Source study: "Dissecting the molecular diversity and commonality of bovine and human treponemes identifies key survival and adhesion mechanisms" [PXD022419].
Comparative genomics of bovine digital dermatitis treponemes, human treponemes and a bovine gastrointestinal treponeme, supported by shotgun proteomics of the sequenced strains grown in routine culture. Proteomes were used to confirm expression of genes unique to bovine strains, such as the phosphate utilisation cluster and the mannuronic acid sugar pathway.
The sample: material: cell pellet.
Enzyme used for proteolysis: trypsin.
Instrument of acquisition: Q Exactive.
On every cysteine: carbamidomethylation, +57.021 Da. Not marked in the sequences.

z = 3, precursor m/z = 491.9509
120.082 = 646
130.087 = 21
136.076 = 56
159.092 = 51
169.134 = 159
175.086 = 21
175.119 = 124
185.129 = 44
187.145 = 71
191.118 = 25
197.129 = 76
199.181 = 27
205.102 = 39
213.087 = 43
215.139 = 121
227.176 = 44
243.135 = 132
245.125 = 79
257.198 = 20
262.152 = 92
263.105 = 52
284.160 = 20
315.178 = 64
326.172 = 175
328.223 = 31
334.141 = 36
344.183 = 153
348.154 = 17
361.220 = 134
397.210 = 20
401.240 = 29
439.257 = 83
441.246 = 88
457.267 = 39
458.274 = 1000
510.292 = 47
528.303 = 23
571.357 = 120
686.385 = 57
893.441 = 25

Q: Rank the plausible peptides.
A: IETILAFDIPVSR
Conf.: 98%

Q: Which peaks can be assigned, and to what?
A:
  458.27 y4
  120.08 immonium F
  326.17 b3-H2O
  169.13 internal-PV-CO
  344.18 b3
  361.22 y3
  243.14 b2
  175.12 y1
  215.14 a2
  571.36 y5
  262.15 y2
  441.25 y4-NH3
  439.26 b4-H2O
  245.13 y2-NH3
  197.13 internal-PV
  686.39 y6
  263.11 internal-FD
  227.18 internal-IL
  185.13 internal-LA
  457.27 b4
  334.14 internal-AFD
  328.22 internal-TIL
  199.18 internal-IL-CO
  284.16 internal-PVS

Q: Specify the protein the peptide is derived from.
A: Arginine deiminase (arcA, A0AA87TEY8, Treponema medium), residues 255 to 267.

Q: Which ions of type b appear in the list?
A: b2, b3 and b4.